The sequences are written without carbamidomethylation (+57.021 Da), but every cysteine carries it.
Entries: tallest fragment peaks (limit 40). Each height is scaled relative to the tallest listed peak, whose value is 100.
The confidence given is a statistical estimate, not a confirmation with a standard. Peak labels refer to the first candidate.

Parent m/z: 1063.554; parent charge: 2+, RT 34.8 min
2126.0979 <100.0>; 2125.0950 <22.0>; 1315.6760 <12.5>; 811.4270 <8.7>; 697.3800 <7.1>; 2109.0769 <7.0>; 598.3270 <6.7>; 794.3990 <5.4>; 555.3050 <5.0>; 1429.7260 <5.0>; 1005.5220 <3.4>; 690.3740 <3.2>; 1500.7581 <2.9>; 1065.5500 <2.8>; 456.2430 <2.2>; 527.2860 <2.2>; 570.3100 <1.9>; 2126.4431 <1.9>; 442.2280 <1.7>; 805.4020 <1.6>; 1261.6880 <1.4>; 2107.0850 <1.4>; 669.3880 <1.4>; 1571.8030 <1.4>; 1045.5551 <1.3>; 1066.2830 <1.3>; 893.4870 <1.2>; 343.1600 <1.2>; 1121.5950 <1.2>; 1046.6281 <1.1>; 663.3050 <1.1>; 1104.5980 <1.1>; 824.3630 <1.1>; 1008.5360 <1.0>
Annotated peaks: y6+ at 690.3740; y7+ +D at 805.4020; y9+ +SI at 1005.5220; y10+ +V at 1104.5980; y12+ +PN at 1315.6760; y13+ +N at 1429.7260; y14+ +A at 1500.7581; y15+ +A at 1571.8030; b3+ +VNE at 343.1600; b4+ +I at 456.2430; b5+ +V at 555.3050; b7+ +AA at 697.3800; b8+ +N at 811.4270; b11+ +PNV at 1121.5950; b8-NH3+ at 794.3990; a7+ at 669.3880; parent+ at 2126.0979
Top candidate: VNEIVAANPNVSIDDLVSTR
Chance of being right: 99%
Other contenders: none
Mods: none
Calculated mass: 2125.1015 Da
Backbone bonds with an ion: 10 of 19
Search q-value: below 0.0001
Neutral mass: 2125.093 Da

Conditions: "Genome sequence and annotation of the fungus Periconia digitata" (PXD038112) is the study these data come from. The sample was sourced from Periconia digitata. Sample conditions: strain: Y3 (CNCM I-4278); material: mycelium. Protein cleavage by trypsin. Instrument: timsTOF Pro.